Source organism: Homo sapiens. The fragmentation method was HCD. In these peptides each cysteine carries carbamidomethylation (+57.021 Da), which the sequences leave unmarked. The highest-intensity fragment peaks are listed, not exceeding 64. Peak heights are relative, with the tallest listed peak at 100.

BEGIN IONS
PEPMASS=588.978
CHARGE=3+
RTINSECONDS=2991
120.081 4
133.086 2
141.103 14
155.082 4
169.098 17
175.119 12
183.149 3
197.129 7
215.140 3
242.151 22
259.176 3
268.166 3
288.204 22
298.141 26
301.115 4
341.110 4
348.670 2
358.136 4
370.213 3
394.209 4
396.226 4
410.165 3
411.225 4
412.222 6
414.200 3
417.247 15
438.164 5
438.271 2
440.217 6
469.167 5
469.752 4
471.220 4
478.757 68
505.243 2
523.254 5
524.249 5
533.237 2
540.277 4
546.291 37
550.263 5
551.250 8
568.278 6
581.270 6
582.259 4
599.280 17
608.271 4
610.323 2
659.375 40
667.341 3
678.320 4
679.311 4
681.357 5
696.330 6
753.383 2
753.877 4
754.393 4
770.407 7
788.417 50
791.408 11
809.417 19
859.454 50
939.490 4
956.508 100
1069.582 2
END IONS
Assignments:
- 175.12: y1 +R
- 288.20: y2 +L
- 417.25: y3 +E
- 546.29: y4 +E
- 659.38: y5 +L
- 788.42: y6 +E
- 859.45: y7 +A
- 956.51: y8 +P
- 478.76: y8²⁺
- 1069.58: y9 +L
- 242.15: b3 +GAL
- 370.21: b4 +Q
- 599.28: b7 +GDG
- 696.33: b8 +P
- 809.42: b9 +L
- 770.41: y6-H2O
- 469.75: y8-H2O²⁺
- 753.38: y14-H2O²⁺
- 753.88: y14-NH3²⁺
- 524.25: b6-H2O
- 581.27: b7-H2O
- 582.26: b7-NH3
- 678.32: b8-H2O
- 679.31: b8-NH3
- 791.41: b9-H2O
- 141.10: internal PA-CO
- 155.08: internal GP
- 169.10: internal PA
- 268.17: internal GPL
- 298.14: internal PAE
- 301.12: internal QGD
- 358.14: internal QGDG
- 411.23: internal LPAE
- 414.20: internal LQGD
Putative peptide: GALQGDGPLPAELEELR
Probability: 0.99
Mods: none
Formula: C76H125N21O27
Calculated monoisotopic mass: 1763.9054 Da
Share of listed intensity explained: 83%
From protein: RUS family member 1 (RUSF1, Q96GQ5)
Protein positions: 389-405
Species: Homo sapiens
Residues the ladder does not order: G1-L3, G5-G7